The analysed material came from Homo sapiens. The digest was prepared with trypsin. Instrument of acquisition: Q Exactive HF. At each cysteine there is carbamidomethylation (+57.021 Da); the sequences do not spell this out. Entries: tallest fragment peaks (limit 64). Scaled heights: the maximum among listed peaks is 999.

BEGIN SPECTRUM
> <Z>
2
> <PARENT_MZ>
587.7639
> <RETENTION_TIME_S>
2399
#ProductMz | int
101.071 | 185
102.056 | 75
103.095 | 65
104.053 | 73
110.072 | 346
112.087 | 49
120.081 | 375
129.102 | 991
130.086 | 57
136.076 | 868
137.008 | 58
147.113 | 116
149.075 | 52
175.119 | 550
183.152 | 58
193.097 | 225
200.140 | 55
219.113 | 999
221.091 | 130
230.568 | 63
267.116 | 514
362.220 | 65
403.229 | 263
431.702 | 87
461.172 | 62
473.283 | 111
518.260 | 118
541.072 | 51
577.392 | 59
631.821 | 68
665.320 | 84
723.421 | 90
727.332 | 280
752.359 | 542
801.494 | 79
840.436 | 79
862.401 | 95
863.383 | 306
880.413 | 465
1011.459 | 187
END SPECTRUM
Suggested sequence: YMQSFDVER
Assignment confidence: confident
Elemental formula: C51H75N13O17S | Cleavages seen: 7 of 8 | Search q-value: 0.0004 | Protein: Peroxisomal acyl-coenzyme A oxidase 2 (ACOX2, Q99424) | Species: Homo sapiens | Order taken from the database: V7-E8
Peak identities:
175.119 → y1+
403.229 → y3+
518.260 → y4+
665.320 → y5+
752.359 → y6+
880.413 → y7+
1011.459 → y8+
862.401 → y7-H2O+
863.383 → y7-NH3+
431.702 → y7-H2O++
267.116 → a2+
101.071 → imm Q
102.056 → imm E
104.053 → imm M
112.087 → imm R-NH3
120.081 → imm F
136.076 → imm Y